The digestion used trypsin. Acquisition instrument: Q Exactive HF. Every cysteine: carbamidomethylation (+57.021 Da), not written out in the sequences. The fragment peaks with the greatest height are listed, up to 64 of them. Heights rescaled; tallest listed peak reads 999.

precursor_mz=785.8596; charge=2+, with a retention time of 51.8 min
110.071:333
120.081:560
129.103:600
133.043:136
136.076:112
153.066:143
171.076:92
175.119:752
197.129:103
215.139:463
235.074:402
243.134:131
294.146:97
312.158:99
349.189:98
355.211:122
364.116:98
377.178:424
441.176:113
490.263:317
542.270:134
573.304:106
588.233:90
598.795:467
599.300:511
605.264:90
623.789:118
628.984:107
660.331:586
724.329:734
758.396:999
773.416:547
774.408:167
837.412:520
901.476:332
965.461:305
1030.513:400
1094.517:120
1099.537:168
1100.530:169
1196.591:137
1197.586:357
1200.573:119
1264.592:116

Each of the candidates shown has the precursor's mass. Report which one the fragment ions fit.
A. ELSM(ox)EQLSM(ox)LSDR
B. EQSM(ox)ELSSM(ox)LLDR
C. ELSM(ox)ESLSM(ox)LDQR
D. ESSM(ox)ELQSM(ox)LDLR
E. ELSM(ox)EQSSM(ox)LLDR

The answer is A, ELSM(ox)EQLSM(ox)LSDR.

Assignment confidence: high
Identified fragments: 175.119: y1 | 215.139: a2 | 243.134: b2 | 312.158: b3-18 | 364.116: internal SM(ox)E | 377.178: y3 | 490.263: y4 | 588.233: b5-18 | 660.331: y6-64 | 724.329: y6 | 773.416: y7-64 | 837.412: y7 | 901.476: y8-64 | 965.461: y8 | 1030.513: y9-64 | 1094.517: y9